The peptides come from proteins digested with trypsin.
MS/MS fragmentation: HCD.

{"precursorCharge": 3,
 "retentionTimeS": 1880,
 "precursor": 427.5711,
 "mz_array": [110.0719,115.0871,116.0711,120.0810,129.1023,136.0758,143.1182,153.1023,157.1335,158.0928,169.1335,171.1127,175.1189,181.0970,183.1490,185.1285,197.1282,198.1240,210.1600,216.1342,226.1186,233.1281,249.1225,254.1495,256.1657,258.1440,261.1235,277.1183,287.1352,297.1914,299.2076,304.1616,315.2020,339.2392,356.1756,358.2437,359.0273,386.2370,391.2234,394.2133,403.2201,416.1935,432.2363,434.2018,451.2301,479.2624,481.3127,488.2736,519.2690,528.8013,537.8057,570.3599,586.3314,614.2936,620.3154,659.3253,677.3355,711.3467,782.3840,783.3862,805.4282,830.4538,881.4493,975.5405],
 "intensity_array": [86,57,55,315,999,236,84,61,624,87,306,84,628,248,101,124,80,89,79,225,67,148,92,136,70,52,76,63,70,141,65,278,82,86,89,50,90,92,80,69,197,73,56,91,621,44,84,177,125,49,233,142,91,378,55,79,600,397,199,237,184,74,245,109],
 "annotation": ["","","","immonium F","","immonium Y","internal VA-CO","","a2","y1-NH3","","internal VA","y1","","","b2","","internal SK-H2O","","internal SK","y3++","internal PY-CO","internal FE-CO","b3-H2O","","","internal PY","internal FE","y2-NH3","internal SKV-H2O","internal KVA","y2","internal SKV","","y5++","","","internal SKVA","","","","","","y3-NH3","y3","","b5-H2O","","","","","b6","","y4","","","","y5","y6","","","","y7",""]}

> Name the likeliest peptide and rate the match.
ALSKVAPYFER
Reliability: high, 99%

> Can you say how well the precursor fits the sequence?
Calculated m/z: 427.5714; error: -0.8 ppm.